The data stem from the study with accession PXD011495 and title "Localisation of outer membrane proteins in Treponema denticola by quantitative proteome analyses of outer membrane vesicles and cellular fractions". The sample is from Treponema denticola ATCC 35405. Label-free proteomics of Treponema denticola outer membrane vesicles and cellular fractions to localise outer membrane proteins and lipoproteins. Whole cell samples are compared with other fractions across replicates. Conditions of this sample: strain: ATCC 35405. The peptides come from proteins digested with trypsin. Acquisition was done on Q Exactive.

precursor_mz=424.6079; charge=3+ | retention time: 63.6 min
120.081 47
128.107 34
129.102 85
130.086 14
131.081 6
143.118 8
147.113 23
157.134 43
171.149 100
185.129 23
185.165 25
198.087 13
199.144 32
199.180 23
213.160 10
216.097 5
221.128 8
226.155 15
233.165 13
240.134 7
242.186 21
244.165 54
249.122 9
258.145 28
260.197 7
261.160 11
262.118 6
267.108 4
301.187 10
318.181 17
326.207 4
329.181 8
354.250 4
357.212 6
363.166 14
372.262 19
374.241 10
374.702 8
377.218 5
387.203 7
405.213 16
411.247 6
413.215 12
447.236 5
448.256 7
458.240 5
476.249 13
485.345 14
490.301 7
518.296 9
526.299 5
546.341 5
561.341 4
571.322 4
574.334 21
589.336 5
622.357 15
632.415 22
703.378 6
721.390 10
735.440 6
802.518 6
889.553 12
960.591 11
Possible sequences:
  VVIASGLFLKPK 0.99
Modifications: none; Calculated mass: 1270.8013 Da; Intensity explained: 54%; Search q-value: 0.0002; From protein: Oligopeptide/dipeptide ABC transporter, ATP-binding protein (TDE_1075, Q73NS7); Location: 166-177; Taxon: Treponema denticola; Neutral mass: 1270.802 Da; Order not shown by the fragments: G6-L7
Assigned peaks:
  120.081 immonium F
  129.102 y1-H2O
  130.086 y1-NH3
  147.113 y1
  171.149 a2
  198.087 internal ASG-H2O
  199.144 b2
  216.097 internal ASG
  226.155 y2-H2O
  240.134 internal SGL-H2O
  244.165 y2
  258.145 internal SGL
  318.181 internal GLF
  329.181 internal IASG
  354.250 y3-H2O
  372.262 y3
  405.213 internal SGLF
  485.345 y4
  632.415 y5
  802.518 y7
  889.553 y8
  960.591 y9